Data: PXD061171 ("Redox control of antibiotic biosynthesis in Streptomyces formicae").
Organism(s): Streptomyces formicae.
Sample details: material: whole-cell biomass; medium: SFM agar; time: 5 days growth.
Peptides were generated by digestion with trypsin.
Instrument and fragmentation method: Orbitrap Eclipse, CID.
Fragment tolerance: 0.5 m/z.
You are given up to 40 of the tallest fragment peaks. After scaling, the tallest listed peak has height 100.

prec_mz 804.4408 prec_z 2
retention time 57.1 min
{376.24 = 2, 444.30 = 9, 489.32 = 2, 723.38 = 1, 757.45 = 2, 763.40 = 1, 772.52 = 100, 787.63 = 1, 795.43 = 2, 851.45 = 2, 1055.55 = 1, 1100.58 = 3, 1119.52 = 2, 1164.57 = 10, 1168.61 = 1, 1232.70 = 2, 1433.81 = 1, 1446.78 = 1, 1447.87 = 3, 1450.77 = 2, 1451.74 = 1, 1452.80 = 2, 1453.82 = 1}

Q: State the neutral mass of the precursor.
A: 1606.867 Da, from (m/z − 1.00728) × 2.

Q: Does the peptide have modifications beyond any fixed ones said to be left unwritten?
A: Yes, it has a TMTpro tag on the N-terminus and oxidation on M4.

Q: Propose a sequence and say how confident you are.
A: [+304.2071]-AISM[+15.9949]QPTDGLVR, firm, 99%

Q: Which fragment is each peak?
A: b1 = 376.24; y4 = 444.30; b2 = 489.32; b4 = 723.38; prec-H2O++ = 795.43; b5 = 851.45; y10 = 1119.52; b8 = 1164.57; y11 = 1232.70; b11 = 1433.81

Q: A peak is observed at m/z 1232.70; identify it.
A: You are looking at y11 at m/z 1232.70, which corresponds to the last 11 residues (ISMQPTDGLVR), charge 1+.

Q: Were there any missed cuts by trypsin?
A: There are none.